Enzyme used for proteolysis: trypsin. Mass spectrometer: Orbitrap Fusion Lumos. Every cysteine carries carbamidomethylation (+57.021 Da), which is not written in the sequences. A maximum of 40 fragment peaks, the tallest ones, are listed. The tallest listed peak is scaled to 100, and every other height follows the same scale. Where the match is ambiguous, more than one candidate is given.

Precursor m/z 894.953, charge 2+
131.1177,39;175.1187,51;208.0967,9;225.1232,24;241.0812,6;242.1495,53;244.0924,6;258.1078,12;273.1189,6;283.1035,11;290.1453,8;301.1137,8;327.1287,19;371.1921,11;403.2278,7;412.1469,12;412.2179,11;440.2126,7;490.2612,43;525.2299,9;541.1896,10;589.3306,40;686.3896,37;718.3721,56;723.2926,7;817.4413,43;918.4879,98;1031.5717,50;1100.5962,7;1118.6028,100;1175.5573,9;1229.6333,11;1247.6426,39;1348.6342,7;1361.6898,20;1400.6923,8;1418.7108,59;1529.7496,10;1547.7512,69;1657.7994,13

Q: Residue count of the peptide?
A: 16 residues.

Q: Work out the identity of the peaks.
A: y1 +R at 175.12, y2 +D at 290.15, y3 +I at 403.23, y4 +S at 490.26, y5 +V at 589.33, y6 +E at 718.37, y7 +V at 817.44, y8 +T at 918.49, y9 +L at 1031.57, y10 +S at 1118.60, y11 +E at 1247.64, y12 +N at 1361.69, y13 +G at 1418.71, y14 +E at 1547.75, b2 +LQ at 242.15, b3 +E at 371.19, y2-NH3 at 273.12, y10-H2O at 1100.60, y11-H2O at 1229.63, y13-H2O at 1400.69, y14-H2O at 1529.75, y15-H2O at 1657.80, b2-NH3 at 225.12, b5-NH3 at 525.23, int NE at 244.09, int QE at 258.11, int EGN-H2O at 283.10, int EGN at 301.11

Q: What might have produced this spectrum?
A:
* LQEGNESLTVEVSIDR (near certain)

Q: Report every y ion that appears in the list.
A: y1, y2, y3, y4, y5, y6, y7, y8, y9, y10, y11, y12, y13 and y14.